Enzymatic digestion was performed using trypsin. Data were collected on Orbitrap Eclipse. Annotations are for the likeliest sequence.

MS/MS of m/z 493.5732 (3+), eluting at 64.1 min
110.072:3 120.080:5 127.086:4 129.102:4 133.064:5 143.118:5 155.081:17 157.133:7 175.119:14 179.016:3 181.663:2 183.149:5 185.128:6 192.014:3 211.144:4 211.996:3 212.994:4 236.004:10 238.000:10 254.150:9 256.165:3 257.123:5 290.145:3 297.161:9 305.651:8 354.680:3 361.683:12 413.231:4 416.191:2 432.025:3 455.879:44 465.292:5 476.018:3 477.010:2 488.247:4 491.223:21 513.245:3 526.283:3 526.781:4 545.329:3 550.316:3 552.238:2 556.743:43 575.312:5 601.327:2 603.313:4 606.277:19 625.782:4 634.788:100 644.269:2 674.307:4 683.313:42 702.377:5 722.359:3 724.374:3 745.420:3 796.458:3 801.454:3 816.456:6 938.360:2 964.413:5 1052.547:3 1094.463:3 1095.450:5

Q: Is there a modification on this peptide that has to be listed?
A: Negative.

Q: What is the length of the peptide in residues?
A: It has 13 residues.

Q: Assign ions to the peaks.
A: y11++ at 634.788 | y12+++ at 455.879 | y9++ at 556.743 | y12++ at 683.313 | y8++ at 491.223 | y10++ at 606.277 | int PG at 155.081 | y1 at 175.119 | y5++ at 361.683 | int PGV at 254.150 | y4++ at 297.161 | y8-NH3 at 964.413 | y9-NH3 at 1095.450 | immonium F at 120.080 | a2 at 183.149 | int PG-CO at 127.086 | b2 at 211.144 | y12-H2O++ at 674.307 | y11-H2O++ at 625.782 | y2 at 290.145 | y9-H2O at 1094.463 | y5 at 722.359

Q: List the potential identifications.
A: IPGVMGSDEFRDR (confident, 99%)